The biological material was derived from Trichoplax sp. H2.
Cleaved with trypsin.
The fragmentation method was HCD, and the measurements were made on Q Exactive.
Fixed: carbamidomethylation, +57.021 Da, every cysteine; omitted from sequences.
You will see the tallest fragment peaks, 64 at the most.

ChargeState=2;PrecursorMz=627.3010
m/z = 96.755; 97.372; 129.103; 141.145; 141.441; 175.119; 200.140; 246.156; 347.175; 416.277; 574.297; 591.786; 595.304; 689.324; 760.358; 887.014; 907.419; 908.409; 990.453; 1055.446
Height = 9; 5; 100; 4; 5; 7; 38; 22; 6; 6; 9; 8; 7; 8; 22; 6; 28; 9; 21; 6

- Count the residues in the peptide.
  Residues: 11.

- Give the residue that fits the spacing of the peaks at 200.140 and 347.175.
  A gap of 147.035 fits methionine (M) with oxidation, residue mass 147.035.

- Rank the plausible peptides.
  1) AKM[Oxidation]FADQAEAR (confidence 0.99)

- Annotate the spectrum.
  y1: 175.119
y2: 246.156
y5: 574.297
y6: 689.324
y7: 760.358
y8: 907.419
y10²⁺: 591.786
b2: 200.140
b3: 347.175
precursor-CH4SO²⁺: 595.304